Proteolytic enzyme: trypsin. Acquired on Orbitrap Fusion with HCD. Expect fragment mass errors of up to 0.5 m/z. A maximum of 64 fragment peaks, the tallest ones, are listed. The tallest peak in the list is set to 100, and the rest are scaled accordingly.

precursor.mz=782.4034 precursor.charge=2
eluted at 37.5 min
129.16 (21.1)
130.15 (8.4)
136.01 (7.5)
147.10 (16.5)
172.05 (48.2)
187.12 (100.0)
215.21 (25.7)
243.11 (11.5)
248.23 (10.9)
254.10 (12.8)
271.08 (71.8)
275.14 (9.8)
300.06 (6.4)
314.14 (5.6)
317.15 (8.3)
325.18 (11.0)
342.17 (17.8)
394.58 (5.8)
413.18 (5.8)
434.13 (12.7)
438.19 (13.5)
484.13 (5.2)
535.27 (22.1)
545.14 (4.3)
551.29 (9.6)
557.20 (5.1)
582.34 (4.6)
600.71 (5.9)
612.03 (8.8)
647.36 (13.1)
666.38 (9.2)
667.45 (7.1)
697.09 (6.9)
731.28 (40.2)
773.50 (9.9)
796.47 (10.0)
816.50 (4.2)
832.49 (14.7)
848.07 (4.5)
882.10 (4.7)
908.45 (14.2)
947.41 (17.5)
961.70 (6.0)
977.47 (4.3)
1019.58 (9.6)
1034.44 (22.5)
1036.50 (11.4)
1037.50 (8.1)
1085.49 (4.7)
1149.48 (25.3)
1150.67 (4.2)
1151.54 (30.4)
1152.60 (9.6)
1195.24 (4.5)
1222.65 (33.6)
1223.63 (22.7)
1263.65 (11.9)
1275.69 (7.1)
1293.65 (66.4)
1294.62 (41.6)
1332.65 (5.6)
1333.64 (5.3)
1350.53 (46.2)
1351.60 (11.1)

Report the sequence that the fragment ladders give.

Precursor (2+) at m/z 782.4034: neutral mass 1562.792 Da.

Reading from the C-terminal end, the y series starts at water plus a proton (19.018):
y1 147.10: +128.08 = K/Q
y2 275.14: +128.04 = K/Q
y3 438.19: +163.05 = Y
y4 551.29: +113.10 = L/I
y5 666.38: +115.09 = D
y7 908.45: +242.07 = a gap that fits E + L/I, or K/Q + N (order open)
y8 1036.50: +128.05 = K/Q
y9 1151.54: +115.04 = D
y10 1222.65: +71.11 = A
y11 1293.65: +71.00 = A
Last y ion to MH+: 270.15 = a gap that fits N + R (order open)

b fragments, read from the N-terminus, starting with one proton (1.007):
b2 172.05: +171.04 = a gap that fits G + N (order open)
b3 271.08: +99.03 = V
b4 342.17: +71.09 = A
b5 413.18: +71.01 = A

Partial sequence: <gap 171.04>VAAD(K/Q)<gap 242.07>DLY(K/Q)(K/Q). Mass does not tell L from I, so L stands for either.

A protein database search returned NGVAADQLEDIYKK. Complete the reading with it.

171.04 = NG (calculated 171.064)
242.07 = LE (calculated 242.127)
The peptide's calculated mass is 1562.794 Da.

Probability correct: 0.99
Ion assignments: 129.16 [y1-H2O]; 136.01 [immonium Y]; 147.10 [y1]; 172.05 [b2]; 243.11 [a3]; 254.10 [b3-NH3]; 271.08 [b3]; 275.14 [y2]; 314.14 [a4]; 325.18 [b4-NH3]; 342.17 [b4]; 413.18 [b5]; 438.19 [y3]; 551.29 [y4]; 612.03 [y10²⁺]; 647.36 [y11²⁺]; 666.38 [y5]; 697.09 [y12²⁺]; 773.50 [parent-H2O²⁺]; 908.45 [y7]; 1019.58 [y8-NH3]; 1036.50 [y8]; 1037.50 [y8+i]; 1151.54 [y9]; 1152.60 [y9+i]; 1222.65 [y10]; 1223.63 [y10+i]; 1275.69 [y11-H2O]; 1293.65 [y11]; 1294.62 [y11+i]